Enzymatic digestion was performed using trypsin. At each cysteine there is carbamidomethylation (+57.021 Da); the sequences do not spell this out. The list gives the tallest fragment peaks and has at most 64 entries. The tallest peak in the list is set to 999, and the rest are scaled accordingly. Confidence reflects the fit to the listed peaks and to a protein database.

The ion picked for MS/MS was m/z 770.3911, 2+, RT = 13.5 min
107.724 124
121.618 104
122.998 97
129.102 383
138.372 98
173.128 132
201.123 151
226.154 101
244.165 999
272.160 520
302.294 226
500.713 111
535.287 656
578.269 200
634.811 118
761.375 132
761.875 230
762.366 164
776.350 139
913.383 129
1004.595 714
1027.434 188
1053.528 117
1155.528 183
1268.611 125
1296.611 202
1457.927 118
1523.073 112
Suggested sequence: SLAIKNHSSDNEPK (prob. 0.99)
Molecular formula: C64H106N20O24
Mass error: -0.8 ppm
Intensity explained: 62%
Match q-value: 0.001
Assignments: 129.102 -> y1-H2O+, 173.128 -> a2+, 201.123 -> b2+, 226.154 -> y2-H2O+, 244.165 -> y2+, 272.160 -> b3+, 578.269 -> y10++, 634.811 -> y11++, 761.375 -> p-H2O++, 761.875 -> p-NH3++, 776.350 -> y7+, 913.383 -> y8+, 1027.434 -> y9+, 1053.528 -> b10+, 1155.528 -> y10+, 1268.611 -> y11+, 1296.611 -> b12+